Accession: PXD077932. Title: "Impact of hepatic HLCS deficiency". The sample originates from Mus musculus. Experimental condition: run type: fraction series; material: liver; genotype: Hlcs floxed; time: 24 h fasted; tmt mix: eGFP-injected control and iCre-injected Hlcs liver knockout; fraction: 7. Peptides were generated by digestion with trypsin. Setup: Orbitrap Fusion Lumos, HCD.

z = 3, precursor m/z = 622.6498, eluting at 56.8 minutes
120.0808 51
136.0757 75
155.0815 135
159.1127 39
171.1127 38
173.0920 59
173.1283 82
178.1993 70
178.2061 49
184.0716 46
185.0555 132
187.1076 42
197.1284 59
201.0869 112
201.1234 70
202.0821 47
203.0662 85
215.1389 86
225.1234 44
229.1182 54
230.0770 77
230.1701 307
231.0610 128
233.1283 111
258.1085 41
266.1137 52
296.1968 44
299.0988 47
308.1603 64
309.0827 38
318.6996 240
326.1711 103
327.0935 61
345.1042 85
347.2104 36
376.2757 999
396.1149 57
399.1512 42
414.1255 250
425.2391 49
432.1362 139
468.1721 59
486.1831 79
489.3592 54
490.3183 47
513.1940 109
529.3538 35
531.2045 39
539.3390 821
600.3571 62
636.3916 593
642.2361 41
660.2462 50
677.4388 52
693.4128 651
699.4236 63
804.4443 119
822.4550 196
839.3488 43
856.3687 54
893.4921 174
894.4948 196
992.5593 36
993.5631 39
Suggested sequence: DDNSVELTVAEGPYK[+229.1629]
Probability correct: 99%
Other candidates: none
Modifications: a TMT 6/10/11-plex tag on K15; Elemental formula: C78[13C]4H129N18[15N]O30; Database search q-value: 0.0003; Organism: Mus musculus; Measured neutral mass: 1864.928 Da; Residues whose order the peaks leave open: L7-T8
Peak identities: {"y1": 376.2757, "y2": 539.3390, "y4": 693.4128, "y3": 636.3916, "cleaved tag": 230.1701, "b4-H2O": 414.1255, "y3²⁺": 318.6996, "y5": 822.4550, "y6 isotope": 894.4948, "y6": 893.4921, "b4": 432.1362, "int. GP": 155.0815, "b2": 231.0610, "y5-H2O": 804.4443, "int. AE": 201.0869, "b5-H2O": 513.1940, "int. LT": 215.1389, "b3": 345.1042, "a2": 203.0662, "int. TV-CO": 173.1283, "int. DN": 230.0770, "immonium Y": 136.0757, "int. TV": 201.1234, "b3-H2O": 327.0935, "int. LT-H2O": 197.1284, "int. AE-CO": 173.0920, "b8-H2O": 856.3687, "int. VE": 229.1182, "b6": 660.2462, "int. NS": 202.0821, "int. NS-H2O": 184.0716, "int. SV": 187.1076, "b6-H2O": 642.2361, "int. AEG": 258.1085, "b5": 531.2045, "y7 isotope": 993.5631, "int. SV-CO": 159.1127, "int. VA": 171.1127, "y7": 992.5593, "y4²⁺": 347.2104}